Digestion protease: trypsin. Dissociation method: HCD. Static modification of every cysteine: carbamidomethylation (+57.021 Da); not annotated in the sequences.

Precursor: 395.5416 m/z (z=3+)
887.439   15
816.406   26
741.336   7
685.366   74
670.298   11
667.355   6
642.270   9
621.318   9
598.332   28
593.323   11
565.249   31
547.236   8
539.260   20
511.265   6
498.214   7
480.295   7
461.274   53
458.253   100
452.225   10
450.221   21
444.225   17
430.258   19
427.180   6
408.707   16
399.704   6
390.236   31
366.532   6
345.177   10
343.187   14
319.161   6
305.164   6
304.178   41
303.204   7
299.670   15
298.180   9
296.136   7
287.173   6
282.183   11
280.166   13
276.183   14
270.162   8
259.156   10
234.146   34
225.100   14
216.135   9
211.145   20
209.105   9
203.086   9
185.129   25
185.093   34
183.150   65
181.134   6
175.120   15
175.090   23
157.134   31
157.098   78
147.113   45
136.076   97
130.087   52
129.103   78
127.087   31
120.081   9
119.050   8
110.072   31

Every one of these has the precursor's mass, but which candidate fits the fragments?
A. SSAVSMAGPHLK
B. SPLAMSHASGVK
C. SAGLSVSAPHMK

Final answer: B, SPLAMSHASGVK. Compare the matched b and y ions: 2 for A, 14 for B and 1 for C.

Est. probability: 0.99
Annotated peaks: 147.113 -> y1, 303.204 -> y3, 390.236 -> y4, 461.274 -> y5, 598.332 -> y6, 299.670 -> y6^2, 685.366 -> y7, 343.187 -> y7^2, 816.406 -> y8, 408.707 -> y8^2, 887.439 -> y9, 444.225 -> y9^2, 366.532 -> y11^3, 185.093 -> b2, 298.180 -> b3, 129.103 -> y1-H2O, 130.087 -> y1-NH3, 667.355 -> y7-H2O, 399.704 -> y8-H2O^2, 280.166 -> b3-H2O, 157.098 -> a2, 282.183 -> int PLA, 296.136 -> int SHA, 427.180 -> int AMSH, 110.072 -> Imm-H
Probably co-isolated: RFPGYDSESK/3 at m/z 395.86, with 234.146 -> y2, 304.178 -> b2, 450.221 -> y4, 458.253 -> b4, 565.249 -> y5, 621.318 -> b5